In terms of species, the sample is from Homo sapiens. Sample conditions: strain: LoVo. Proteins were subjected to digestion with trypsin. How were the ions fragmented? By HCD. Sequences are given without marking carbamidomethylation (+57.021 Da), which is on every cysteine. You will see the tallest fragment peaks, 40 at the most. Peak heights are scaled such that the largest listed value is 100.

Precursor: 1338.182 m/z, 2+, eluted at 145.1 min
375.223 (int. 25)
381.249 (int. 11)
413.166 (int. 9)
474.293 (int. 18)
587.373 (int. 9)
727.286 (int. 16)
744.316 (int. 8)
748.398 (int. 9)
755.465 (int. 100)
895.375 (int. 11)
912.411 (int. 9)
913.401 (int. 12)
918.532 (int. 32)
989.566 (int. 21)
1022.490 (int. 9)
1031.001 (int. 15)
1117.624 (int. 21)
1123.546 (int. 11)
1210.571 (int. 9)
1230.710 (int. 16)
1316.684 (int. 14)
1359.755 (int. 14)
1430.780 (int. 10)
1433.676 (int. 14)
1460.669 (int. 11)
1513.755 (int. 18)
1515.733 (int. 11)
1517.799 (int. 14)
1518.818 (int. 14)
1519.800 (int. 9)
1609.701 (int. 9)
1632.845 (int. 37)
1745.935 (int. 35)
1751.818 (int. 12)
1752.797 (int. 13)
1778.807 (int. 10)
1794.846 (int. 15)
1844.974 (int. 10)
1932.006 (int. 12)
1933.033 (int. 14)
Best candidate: (+43.01)-KEEENASVIDSAELQAYPALVVEK (prob. 95%)
Mods: carbamylation on the N-terminus
Share of listed intensity explained: 66%
Bonds covered: 15 of 23
From protein: DNA-dependent protein kinase catalytic subunit (PRKDC, P78527)
Protein positions: 3426-3449
Measured neutral mass: 2674.349 Da
Order not shown by the fragments: K1-A6, P18-A19, V22-K24
Fragment assignments: {"y7+": 755.465, "y15+": 1632.845, "y16+": 1745.935, "y8+": 918.532, "y3+": 375.223, "y10+": 1117.624, "y9+": 989.566, "y4+": 474.293, "y11+": 1230.710, "b6-NH3+": 727.286, "y12+": 1359.755, "y14+": 1517.799, "y18+": 1932.006, "b8-NH3+": 913.401, "int. PALV": 381.249, "y17+": 1844.974, "y13+": 1430.780, "y5+": 587.373, "b3-NH3+": 413.166, "b8-H2O+": 912.411, "b6+": 744.316}